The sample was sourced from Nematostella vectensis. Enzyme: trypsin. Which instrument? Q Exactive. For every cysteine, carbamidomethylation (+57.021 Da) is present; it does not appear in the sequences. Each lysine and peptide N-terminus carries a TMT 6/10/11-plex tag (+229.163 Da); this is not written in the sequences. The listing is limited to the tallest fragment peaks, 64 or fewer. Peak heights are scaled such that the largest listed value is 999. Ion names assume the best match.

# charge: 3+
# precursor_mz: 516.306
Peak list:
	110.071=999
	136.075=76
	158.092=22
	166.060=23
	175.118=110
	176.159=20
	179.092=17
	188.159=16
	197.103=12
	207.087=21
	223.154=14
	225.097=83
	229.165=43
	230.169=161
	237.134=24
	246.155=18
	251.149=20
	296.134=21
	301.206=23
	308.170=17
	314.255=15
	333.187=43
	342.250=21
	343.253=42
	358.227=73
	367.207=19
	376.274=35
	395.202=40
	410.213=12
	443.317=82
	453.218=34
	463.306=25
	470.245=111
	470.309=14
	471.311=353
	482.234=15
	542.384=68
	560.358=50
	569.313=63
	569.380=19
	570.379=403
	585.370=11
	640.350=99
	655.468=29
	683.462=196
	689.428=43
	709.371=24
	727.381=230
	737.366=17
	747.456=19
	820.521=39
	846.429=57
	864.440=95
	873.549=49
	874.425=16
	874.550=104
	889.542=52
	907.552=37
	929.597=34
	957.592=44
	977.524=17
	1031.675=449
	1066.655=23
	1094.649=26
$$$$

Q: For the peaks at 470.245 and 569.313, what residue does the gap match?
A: The gap equals 99.068 and corresponds to valine (V), which has a residue mass of 99.068.

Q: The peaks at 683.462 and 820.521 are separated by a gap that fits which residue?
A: Spacing 137.059 -> histidine (H), residue mass 137.059.

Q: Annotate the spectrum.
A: y1 +R (175.12), y2 +A (246.16), y3 +S (333.19), y4 +H (470.25), y5 +V (569.31), y6 +A (640.35), y7 +S (727.38), y8 +H (864.44), y9 +L (977.52), b1 +A (301.21), b2 +G (358.23), b3 +L (471.31), b4 +V (570.38), b5 +L (683.46), b6 +H (820.52), b7 +S (907.55), y1-NH3 (158.09), y4-NH3 (453.22), y7-H2O (709.37), y8-H2O (846.43), b7-H2O (889.54), a3 (443.32), a4 (542.38), a5 (655.47), HS-CO internal (197.10), HS-H2O internal (207.09), LH-CO internal (223.15), HS internal (225.10), VH internal (237.13), LH internal (251.15), HSA internal (296.13), AVH internal (308.17), HSAV internal (395.20), Imm-H (110.07), intact tag (230.17)

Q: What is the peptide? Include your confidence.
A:
1. AGLVLHSAVHSAR	99%